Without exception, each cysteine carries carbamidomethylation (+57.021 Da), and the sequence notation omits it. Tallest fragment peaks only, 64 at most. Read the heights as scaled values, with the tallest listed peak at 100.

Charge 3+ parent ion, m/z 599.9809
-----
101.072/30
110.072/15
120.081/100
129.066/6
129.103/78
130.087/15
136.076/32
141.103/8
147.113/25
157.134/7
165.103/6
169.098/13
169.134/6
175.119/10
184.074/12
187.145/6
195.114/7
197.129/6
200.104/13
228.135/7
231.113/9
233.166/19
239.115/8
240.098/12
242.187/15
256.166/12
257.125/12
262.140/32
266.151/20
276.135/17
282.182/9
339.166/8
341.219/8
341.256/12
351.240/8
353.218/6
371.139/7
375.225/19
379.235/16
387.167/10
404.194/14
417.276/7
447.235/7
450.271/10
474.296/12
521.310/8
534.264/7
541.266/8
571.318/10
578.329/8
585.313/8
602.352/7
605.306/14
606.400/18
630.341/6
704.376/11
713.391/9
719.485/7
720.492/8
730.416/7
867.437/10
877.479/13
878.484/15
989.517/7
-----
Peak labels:
147.113: y1
447.235: y3
534.264: y4
605.306: y5
704.376: y6
867.437: y7
129.103: y1-H2O
130.087: y1-NH3
233.166: a2
101.072: imm(Q)
110.072: imm(H)
120.081: imm(F)
136.076: imm(Y)
Ranking:
#1 FLQQMVALYVASHYK - 0.90
Modified residues: none
Chemical formula: C85H128N20O21S
Calculated monoisotopic mass: 1796.9284 Da
Explained intensity: 41%
Bonds covered: 6 of 14
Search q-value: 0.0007
Source protein: RNA cytidine acetyltransferase (NAT10, V5ILM7)

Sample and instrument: Sampled organism(s): Neurospora crassa. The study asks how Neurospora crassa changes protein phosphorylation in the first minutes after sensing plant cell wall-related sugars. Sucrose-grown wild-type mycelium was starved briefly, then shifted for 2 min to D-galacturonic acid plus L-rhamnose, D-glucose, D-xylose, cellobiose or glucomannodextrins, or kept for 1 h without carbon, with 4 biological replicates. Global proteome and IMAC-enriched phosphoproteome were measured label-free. Experimental condition: strain: FGSC 2489; genotype: wild type; medium: Vogel's salts, pre-grown on 2% sucrose; treatment: D-xylose; dose: 2 mM; time: 2 minute. The protease used was trypsin. Instrument: Q Exactive.